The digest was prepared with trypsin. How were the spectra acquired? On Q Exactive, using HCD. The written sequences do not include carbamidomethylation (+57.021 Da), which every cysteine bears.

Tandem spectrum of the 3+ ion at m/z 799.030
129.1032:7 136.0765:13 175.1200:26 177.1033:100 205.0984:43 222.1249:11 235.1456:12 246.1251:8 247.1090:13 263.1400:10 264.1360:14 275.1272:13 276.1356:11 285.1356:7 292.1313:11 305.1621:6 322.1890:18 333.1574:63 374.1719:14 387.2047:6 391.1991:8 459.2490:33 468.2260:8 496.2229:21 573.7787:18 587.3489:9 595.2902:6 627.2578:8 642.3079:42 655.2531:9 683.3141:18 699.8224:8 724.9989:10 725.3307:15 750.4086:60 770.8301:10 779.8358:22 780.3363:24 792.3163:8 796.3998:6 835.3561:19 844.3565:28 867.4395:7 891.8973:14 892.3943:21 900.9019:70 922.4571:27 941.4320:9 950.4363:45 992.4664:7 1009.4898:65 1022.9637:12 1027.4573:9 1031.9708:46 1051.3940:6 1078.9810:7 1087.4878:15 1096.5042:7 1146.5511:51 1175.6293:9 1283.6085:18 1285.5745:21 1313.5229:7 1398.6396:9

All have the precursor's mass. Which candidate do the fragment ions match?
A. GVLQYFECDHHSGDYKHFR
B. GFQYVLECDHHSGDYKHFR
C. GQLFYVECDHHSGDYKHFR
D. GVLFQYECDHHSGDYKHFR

The answer is B.

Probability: 0.99
Peaks accounted for: Imm-Y (136.08), y1 (175.12), a2 (177.10), b2 (205.10), internal YV-CO (235.15), internal YV (263.14), internal QY-CO (264.14), internal HH (275.13), internal FQ (276.14), internal HF (285.14), internal QY (292.13), a3 (305.16), y2 (322.19), b3 (333.16), internal QYV (391.20), y3 (459.25), a4 (468.23), b4 (496.22), y9^2 (573.78), y4 (587.35), b5 (595.29), y10^2 (642.31), y11^2 (699.82), y5 (750.41), y12-H2O^2 (770.83), y12^2 (779.84), y12^2 isotope (780.34), y13-H2O^2 (835.36), y13^2 (844.36), y14-H2O^2 (891.90), y14-NH3^2 (892.39), y14^2 (900.90), y7 (922.46), y15-H2O^2 (941.43), y15^2 (950.44), y8-NH3 (992.47), y8 (1009.49), y16-H2O^2 (1022.96), y16^2 (1031.97), y17-NH3^2 (1087.49), y9 (1146.55), y10 (1283.61), y11 (1398.64)